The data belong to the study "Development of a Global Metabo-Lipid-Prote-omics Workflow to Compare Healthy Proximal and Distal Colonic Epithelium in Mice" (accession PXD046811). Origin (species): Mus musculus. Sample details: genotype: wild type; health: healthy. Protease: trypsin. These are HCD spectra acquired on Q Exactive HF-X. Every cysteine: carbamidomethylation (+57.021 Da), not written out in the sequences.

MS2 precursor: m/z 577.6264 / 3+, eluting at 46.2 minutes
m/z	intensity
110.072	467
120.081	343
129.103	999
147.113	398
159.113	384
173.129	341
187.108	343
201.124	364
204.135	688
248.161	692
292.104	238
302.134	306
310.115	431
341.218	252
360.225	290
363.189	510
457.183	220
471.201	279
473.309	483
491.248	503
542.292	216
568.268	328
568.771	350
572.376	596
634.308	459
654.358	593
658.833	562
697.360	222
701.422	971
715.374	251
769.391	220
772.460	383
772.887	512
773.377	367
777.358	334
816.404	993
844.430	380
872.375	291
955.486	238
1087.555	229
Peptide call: VSDLTQAANKN[+0.9840]NDALR
Certainty: 15%
Close rivals: VSDLTQAANKNN[+0.9840]DALR (confidence 10%); VSDLTQAAN[+0.9840]KNNDALR (confidence 10%)
Precursor neutral mass: 1729.857 Da
Peak labels (top candidate): 1087.555 [y10], 658.833 [y12^2+], 772.887 [y14^2+], 816.404 [y15^2+], 187.108 [b2], 302.134 [b3], 159.113 [a2]